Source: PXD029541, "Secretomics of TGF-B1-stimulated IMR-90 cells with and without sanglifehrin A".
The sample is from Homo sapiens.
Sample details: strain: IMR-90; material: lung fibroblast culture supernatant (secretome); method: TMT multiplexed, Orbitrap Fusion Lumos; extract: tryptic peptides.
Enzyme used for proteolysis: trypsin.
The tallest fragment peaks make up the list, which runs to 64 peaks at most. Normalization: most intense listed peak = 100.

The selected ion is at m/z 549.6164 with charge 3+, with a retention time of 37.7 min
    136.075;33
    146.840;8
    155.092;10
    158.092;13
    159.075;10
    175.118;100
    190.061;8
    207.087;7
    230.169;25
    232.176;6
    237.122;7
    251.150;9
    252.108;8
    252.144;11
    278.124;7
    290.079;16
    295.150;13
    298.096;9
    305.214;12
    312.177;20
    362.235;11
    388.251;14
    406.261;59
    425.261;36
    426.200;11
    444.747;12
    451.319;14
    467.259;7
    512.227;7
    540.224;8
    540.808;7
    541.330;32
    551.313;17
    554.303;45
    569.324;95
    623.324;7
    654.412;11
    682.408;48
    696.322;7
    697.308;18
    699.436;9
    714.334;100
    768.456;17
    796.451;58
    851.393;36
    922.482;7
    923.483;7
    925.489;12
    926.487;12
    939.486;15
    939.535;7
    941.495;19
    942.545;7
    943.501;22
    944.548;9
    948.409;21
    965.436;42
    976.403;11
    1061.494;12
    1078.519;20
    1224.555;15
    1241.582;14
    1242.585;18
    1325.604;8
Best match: [+304.2071]-TYLNHC[+57.0215]ELHR - confident, 99%
Mods: a TMTpro tag on the N-terminus and carbamidomethylation on C6
Molecular formula: C65[13C]7H112N20[15N]2O20S
Calculated monoisotopic mass: 1645.8319 Da
Error: -2.8 ppm
Explained intensity: 76%
Backbone bonds with an ion: 9 of 9
Precursor neutral mass: 1645.827 Da
Fragment matches:
    136.075;33 = imm Y
    146.840;8 = n/a
    155.092;10 = n/a
    158.092;13 = y1-NH3
    159.075;10 = n/a
    175.118;100 = y1
    190.061;8 = n/a
    207.087;7 = n/a
    230.169;25 = n/a
    232.176;6 = n/a
    237.122;7 = n/a
    251.150;9 = int LH
    252.108;8 = int NH
    252.144;11 = n/a
    278.124;7 = n/a
    290.079;16 = int C[+57.0215]E
    295.150;13 = y2-NH3
    298.096;9 = int HC[+57.0215]
    305.214;12 = tag ion
    312.177;20 = y2
    362.235;11 = n/a
    388.251;14 = n/a
    406.261;59 = b1
    425.261;36 = y3
    426.200;11 = y6²⁺
    444.747;12 = n/a
    451.319;14 = n/a
    467.259;7 = b5²⁺
    512.227;7 = n/a
    540.224;8 = int HC[+57.0215]EL
    540.808;7 = n/a
    541.330;32 = a2
    551.313;17 = b2-H2O
    554.303;45 = y4
    569.324;95 = b2
    623.324;7 = n/a
    654.412;11 = a3
    682.408;48 = b3
    696.322;7 = y5-H2O
    697.308;18 = y5-NH3
    699.436;9 = n/a
    714.334;100 = y5
    768.456;17 = a4
    796.451;58 = b4
    851.393;36 = y6
    922.482;7 = n/a
    923.483;7 = n/a
    925.489;12 = n/a
    926.487;12 = n/a
    939.486;15 = n/a
    939.535;7 = n/a
    941.495;19 = n/a
    942.545;7 = n/a
    943.501;22 = n/a
    944.548;9 = n/a
    948.409;21 = y7-NH3
    965.436;42 = y7
    976.403;11 = n/a
    1061.494;12 = y8-NH3
    1078.519;20 = y8
    1224.555;15 = y9-NH3
    1241.582;14 = y9
    1242.585;18 = y9 isotope
    1325.604;8 = n/a